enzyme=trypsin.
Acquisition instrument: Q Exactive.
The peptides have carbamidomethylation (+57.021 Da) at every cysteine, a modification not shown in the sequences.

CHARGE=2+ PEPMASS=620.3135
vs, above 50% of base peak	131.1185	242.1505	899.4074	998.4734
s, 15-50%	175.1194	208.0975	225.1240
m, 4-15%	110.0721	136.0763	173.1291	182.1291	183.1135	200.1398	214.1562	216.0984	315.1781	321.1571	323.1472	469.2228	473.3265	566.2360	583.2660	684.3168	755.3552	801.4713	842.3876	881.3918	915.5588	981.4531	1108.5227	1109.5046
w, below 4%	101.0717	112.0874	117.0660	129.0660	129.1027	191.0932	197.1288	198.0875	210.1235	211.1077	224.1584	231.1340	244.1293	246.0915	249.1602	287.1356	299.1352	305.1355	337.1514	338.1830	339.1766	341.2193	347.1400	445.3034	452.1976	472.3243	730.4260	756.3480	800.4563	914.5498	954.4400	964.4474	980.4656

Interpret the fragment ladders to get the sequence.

Neutral precursor mass: 1238.612 Da, from m/z 620.3135 at charge 2+.

y series, read from the C-terminus, starting from water plus a proton (19.018):
y1 175.1194: +156.1016 = R
y2 338.1830: +163.0636 = Y
y3 469.2228: +131.0398 = M
y4 583.2660: +114.0432 = N
y5 684.3168: +101.0508 = T
y6 755.3552: +71.0384 = A
y7 842.3876: +87.0324 = S
y8 899.4074: +57.0198 = G
y9 998.4734: +99.0660 = V
Going from the last y ion to the whole peptide (MH+): 241.15 = perhaps L/I + Q (order unknown)

b series, reading in from the N-terminus, initial value a proton (1.007):
b2 242.1505: +241.1432 = perhaps L/I + Q (order unknown)
b3 341.2193: +99.0688 = V

These steps get as far as [241.1432]VGSATNMYR, leaving the gaps open.

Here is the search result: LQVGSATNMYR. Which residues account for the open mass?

241.1432: LQ, 241.143 by calculation
The whole peptide comes to 1238.608 Da, against 1238.612 measured.

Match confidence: 99%
Peak assignments:
998.4734,y9
899.4074,y8
242.1505,b2
175.1194,y1
225.1240,b2-NH3
684.3168,y5
842.3876,y7
1109.5046,y10-NH3
755.3552,y6
321.1571,y2-NH3
136.0763,immonium Y
1108.5227,y10-H2O
469.2228,y3
583.2660,y4
981.4531,y9-NH3
881.3918,y8-H2O
566.2360,y4-NH3
216.0984,internal TN
214.1562,a2
338.1830,y2
101.0717,immonium Q
452.1976,y3-NH3
198.0875,internal TN-H2O
244.1293,internal VGS
341.2193,b3
112.0874,immonium R-NH3
347.1400,internal TNM
246.0915,internal NM
287.1356,internal ATN
980.4656,y9-H2O